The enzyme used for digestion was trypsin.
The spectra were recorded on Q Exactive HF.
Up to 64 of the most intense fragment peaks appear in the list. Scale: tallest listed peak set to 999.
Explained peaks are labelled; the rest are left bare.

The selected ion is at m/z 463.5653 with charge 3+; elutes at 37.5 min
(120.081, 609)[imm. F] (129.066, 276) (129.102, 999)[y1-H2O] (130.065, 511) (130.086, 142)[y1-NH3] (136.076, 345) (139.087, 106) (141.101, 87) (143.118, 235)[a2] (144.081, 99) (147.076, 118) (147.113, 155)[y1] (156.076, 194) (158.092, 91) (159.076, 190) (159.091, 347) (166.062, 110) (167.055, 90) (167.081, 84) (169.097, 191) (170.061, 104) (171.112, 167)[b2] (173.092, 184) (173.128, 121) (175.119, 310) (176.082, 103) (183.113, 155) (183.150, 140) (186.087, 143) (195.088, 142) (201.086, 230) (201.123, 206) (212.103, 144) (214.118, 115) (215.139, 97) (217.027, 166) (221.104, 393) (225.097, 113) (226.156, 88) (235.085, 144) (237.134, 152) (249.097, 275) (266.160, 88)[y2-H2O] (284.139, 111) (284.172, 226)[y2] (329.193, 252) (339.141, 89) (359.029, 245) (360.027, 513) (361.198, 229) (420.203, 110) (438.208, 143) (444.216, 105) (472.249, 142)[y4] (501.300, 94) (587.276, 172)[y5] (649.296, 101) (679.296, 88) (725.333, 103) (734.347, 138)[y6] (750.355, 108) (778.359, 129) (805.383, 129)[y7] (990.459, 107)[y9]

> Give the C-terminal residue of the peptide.
K, lysine.

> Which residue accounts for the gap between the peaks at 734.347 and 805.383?
The residue mass of alanine (A) is 71.037, which matches the gap of 71.036.

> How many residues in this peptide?
It contains 13 residues.

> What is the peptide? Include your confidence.
* VAEVNAAFDSTHK, probability 0.99

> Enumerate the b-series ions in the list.
b2.

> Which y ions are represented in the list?
y1, y2, y4, y5, y6, y7 and y9.

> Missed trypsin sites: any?
Missed sites: 0.

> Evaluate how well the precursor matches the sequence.
The theoretical m/z is 463.5650, which gives an error of +0.6 ppm.